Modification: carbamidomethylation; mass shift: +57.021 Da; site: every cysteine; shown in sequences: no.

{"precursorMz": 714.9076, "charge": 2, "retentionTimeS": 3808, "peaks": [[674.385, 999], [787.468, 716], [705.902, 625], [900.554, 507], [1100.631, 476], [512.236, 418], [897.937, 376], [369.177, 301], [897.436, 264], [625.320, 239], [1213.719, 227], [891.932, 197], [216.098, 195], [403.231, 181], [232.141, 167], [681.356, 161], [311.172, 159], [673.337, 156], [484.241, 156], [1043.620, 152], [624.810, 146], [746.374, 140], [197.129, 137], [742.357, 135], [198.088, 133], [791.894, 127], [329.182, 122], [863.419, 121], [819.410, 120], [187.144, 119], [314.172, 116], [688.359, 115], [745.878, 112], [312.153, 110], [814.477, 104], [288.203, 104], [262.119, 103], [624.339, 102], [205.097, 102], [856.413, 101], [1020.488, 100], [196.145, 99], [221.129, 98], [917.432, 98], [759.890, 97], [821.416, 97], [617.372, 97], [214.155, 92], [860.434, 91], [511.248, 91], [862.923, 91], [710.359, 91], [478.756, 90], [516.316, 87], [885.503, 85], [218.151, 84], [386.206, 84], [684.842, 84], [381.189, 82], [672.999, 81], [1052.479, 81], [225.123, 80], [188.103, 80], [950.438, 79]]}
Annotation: y2 (218.151), y4 (403.231), y5 (516.316), y7 (674.385), y8 (787.468), y9 (900.554), y10 (1043.620), y11 (1100.631), y12 (1213.719), b2 (216.098), b3 (329.182), b4 (386.206), b2-18 (198.088), b3-18 (311.172), b3-17 (312.153), b4-17 (369.177), b5-18 (511.248), b5-17 (512.236), b6-18 (624.339), b6-17 (625.320), a2 (188.103), parent-18(2+) (705.902), int. LGE(+14.02) (314.172)
Plausible peptides:
* QSLGE(+14.02)LIGTLNAAK: fairly high
Modifications: methylation on E5 | Explained intensity: 55% | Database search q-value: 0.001 | Protein match: Triosephosphate isomerase (TPI1, P60174) | Position in protein: 20-33 | Species: Homo sapiens | Order not fixed by the main ion series: Q1-S2, G8-T9, N11-A12, A13-K14

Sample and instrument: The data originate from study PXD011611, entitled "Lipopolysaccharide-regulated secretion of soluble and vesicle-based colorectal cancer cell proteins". Species of origin: Homo sapiens. Experimental condition: health: colorectal cancer. Cleaved with trypsin. The instrument in this experiment was Q Exactive; ions were fragmented by HCD.